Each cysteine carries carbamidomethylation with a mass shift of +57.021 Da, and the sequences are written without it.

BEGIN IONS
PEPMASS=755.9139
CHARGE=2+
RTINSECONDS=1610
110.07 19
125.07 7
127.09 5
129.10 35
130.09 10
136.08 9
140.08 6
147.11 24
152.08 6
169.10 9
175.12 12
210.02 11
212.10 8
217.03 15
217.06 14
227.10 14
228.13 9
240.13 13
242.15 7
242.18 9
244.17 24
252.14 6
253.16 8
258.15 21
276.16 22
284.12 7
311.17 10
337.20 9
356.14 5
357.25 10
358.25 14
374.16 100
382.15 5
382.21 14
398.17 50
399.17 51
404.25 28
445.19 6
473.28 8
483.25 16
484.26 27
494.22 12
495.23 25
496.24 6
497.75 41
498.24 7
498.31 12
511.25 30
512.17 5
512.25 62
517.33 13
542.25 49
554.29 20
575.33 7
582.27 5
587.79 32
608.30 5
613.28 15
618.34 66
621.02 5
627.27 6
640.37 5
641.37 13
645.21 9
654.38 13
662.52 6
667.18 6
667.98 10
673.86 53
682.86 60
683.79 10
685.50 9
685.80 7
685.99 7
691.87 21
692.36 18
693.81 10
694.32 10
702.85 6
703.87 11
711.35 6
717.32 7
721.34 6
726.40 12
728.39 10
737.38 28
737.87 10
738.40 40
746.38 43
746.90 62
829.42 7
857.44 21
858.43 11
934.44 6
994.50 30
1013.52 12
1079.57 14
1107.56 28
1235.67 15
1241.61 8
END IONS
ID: IRLDTEEHLKEK
Conf.: 99%
Modified residues: none
Calculated monoisotopic mass: 1509.8151 Da
Precursor mass error: -1.2 ppm
Share of listed intensity explained: 35%
Bonds covered: 8 of 11
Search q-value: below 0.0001
Species: Mus musculus
Measured neutral mass: 1509.813 Da
Annotated peaks: 110.07 is immonium H, 129.10 is y1-18, 130.09 is y1-17, 147.11 is y1, 253.16 is b2-17, 258.15 is y2-18, 276.16 is y2, 404.25 is y3, 497.75 is b8(2+), 498.31 is b4, 517.33 is y4, 554.29 is b9(2+), 618.34 is b10(2+), 673.86 is b11-18(2+), 682.86 is b11(2+), 728.39 is b6, 746.90 is precursor-18(2+), 857.44 is b7, 994.50 is b8, 1013.52 is y8, 1107.56 is b9, 1235.67 is b10, 1241.61 is y10

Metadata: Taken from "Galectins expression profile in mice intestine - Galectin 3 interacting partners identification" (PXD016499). Sampled organism(s): Mus musculus. Recorded for this sample: strain: C57BL/6; material: jejunum enterocytes. Digest: trypsin. Note that fragmentation was by HCD.